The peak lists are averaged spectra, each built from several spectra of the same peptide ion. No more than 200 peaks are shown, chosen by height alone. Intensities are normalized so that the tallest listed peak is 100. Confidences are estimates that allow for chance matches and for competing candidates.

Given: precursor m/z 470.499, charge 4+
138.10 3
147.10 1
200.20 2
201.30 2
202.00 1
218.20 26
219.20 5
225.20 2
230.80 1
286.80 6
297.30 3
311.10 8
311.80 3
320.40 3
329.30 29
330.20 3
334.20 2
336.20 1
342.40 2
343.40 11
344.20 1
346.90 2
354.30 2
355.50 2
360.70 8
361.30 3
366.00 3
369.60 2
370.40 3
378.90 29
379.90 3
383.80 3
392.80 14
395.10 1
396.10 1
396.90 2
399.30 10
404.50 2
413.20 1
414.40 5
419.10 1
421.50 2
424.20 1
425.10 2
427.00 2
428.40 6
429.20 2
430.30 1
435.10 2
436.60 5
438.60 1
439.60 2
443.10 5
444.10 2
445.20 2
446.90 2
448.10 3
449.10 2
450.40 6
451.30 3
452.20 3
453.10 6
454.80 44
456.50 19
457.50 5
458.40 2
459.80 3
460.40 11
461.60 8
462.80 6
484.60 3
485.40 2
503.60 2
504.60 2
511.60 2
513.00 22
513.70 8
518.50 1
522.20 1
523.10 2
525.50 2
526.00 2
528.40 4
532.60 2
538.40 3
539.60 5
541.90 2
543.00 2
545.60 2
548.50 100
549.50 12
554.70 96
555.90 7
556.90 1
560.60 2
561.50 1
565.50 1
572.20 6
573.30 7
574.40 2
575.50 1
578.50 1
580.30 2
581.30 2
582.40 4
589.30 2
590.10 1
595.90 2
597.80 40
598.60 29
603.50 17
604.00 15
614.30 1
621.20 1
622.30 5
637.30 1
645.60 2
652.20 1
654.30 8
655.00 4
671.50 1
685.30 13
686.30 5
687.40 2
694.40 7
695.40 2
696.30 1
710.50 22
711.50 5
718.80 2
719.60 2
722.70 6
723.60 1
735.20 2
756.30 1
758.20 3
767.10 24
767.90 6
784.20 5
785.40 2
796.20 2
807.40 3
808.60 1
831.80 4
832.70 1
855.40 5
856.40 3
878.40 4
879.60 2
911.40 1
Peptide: AM[Oxidation]SHEIVALNSHLLEAK, probability 99%
Modified residues: oxidation on M2
From protein: Brain-enriched guanylate kinase-associated protein (Begain, O88881)
Annotated peaks: 218.20 = y2, 460.40 = y4, 456.50 = y8(2+), 513.00 = y9(2+), 548.50 = y10(2+), 597.80 = y11(2+), 603.50 = y16(3+), 572.20 = b5, 685.30 = b6, 343.40 = b6(2+), 392.80 = b7(2+), 855.40 = b8, 767.10 = b14(2+), 329.30 = y3-18, 399.30 = y7(2+) or y11(3+), 554.70 = y15(3+) or b15(3+), 654.30 = y12(2+) or b12(2+), 710.50 = y6 or b13(2+), 686.30 = b6 iso1, 856.40 = b8 iso1

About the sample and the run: Species of origin: Rattus norvegicus. Ion dissociation was performed by CID. Fragment masses are of low resolution, good to about 0.5 m/z.